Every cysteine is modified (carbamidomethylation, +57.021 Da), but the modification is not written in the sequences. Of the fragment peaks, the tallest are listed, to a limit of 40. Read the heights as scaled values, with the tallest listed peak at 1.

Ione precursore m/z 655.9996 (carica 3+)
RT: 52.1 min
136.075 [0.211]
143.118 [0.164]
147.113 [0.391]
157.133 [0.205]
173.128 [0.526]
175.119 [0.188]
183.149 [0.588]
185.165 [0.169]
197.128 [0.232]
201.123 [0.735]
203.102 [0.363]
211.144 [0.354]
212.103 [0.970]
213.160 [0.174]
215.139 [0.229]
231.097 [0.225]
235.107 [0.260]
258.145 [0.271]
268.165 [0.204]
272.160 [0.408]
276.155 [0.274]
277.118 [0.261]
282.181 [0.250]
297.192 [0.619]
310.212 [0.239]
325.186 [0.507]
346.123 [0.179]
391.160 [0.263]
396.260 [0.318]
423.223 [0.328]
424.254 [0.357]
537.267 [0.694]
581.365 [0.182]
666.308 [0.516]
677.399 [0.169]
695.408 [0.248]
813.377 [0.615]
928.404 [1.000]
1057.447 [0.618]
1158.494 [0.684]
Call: GGPLVSLALTEDFENFEK, 0.99
Molecular formula: C89H136N20O30
Calculated mass: 1964.9731 Da
Share of listed intensity explained: 92%
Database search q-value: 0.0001
Protein's organism: Acetivibrio thermocellus
Ion assignments:
- y1, 147.113
- int(SL-28), 173.128
- int(PL-28), 183.149
- int(LV-28), 185.165
- int(LT-18), 197.128
- int(SL), 201.123
- int(TE-28), 203.102
- int(PL), 211.144
- b3, 212.103
- int(LV), 213.160
- int(LT), 215.139
- int(TE), 231.097
- y2-18, 258.145
- int(GPL), 268.165
- int(SLA), 272.160
- y2, 276.155
- int(FE), 277.118
- a4, 297.192
- int(PLV), 310.212
- b4, 325.186
- int(TED), 346.123
- int(FEN), 391.160
- a5, 396.260
- y3, 423.223
- b5, 424.254
- y4, 537.267
- int(PLVSLA), 581.365
- y5, 666.308
- b8-18, 677.399
- b8, 695.408
- y6, 813.377
- y7, 928.404
- y8, 1057.447
- y9, 1158.494

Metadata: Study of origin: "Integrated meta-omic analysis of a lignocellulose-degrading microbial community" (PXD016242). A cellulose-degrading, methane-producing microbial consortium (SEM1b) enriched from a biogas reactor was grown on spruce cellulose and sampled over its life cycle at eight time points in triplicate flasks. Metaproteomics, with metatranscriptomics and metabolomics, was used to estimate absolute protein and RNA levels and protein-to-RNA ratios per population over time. Recorded for this sample: organism: SEM1b microbial consortium (Ruminiclostridium thermocellum, Coprothermobacter proteolyticus, Methanothermobacter thermautotrophicus and others); material: cells from culture; medium: spruce cellulose medium; time: 13 h. Digestion: trypsin. Acquisition details: instrument Q Exactive, fragmentation HCD.